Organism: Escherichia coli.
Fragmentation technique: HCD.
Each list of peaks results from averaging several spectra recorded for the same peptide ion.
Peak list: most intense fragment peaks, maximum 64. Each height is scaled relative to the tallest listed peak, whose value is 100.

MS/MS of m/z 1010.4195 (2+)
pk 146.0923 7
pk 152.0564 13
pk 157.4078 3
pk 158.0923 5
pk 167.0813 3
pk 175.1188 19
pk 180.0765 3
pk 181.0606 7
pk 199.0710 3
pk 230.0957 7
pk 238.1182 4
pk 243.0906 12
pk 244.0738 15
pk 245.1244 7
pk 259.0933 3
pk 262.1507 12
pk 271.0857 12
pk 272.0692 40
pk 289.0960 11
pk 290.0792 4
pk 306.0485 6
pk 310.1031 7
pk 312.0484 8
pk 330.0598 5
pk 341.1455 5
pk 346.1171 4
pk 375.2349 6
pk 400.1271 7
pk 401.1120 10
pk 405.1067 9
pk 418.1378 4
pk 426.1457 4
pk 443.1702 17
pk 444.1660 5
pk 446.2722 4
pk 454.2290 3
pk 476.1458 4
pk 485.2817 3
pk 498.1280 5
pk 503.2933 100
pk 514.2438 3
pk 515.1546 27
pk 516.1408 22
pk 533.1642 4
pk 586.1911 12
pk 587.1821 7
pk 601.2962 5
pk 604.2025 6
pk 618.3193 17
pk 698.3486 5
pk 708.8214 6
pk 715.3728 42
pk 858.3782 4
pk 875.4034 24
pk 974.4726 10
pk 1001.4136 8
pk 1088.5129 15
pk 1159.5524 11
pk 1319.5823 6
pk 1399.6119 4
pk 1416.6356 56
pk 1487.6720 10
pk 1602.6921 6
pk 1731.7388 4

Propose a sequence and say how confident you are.
#1 QC[Carbamidomethyl]EDAPC[Carbamidomethyl]ANVC[Carbamidomethyl]PN[Deamidated]GAISR 0.99

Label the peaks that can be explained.
158.0923: y(1)-NH3
175.1188: y(1)
245.1244: y(2)-NH3
262.1507: y(2)
271.0857: b(2)-H2O
272.0692: b(2)-NH3
289.0960: b(2)
290.0792: internal C[Carbamidomethyl]E
341.1455: internal PN[Deamidated]GA
346.1171: internal C[Carbamidomethyl]AN
375.2349: y(3)
400.1271: b(3)-H2O
401.1120: b(3)-NH3
405.1067: internal C[Carbamidomethyl]ED
418.1378: b(3)
443.1702: internal PC[Carbamidomethyl]AN
444.1660: internal PC[Carbamidomethyl]AN iso1
446.2722: y(4)
454.2290: internal PN[Deamidated]GAI
476.1458: internal C[Carbamidomethyl]EDA
485.2817: y(5)-H2O
503.2933: y(5)
515.1546: b(4)-H2O
516.1408: b(4)-NH3
533.1642: b(4)
586.1911: b(5)-H2O
587.1821: b(5)-NH3
601.2962: y(6)-NH3
604.2025: b(5)
618.3193: y(6)
698.3486: y(7)-NH3
708.8214: y(13)++
715.3728: y(7)
858.3782: y(8)-NH3
875.4034: y(8)
974.4726: y(9)
1001.4136: precursor-H2O++
1088.5129: y(10)
1159.5524: y(11)
1319.5823: y(12)
1399.6119: y(13)-NH3
1416.6356: y(13)
1487.6720: y(14)
1602.6921: y(15)
1731.7388: y(16)

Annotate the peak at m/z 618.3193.
The signal at m/z 618.3193 is annotated y(6): the last 6 residues (NGAISR), charge 1+.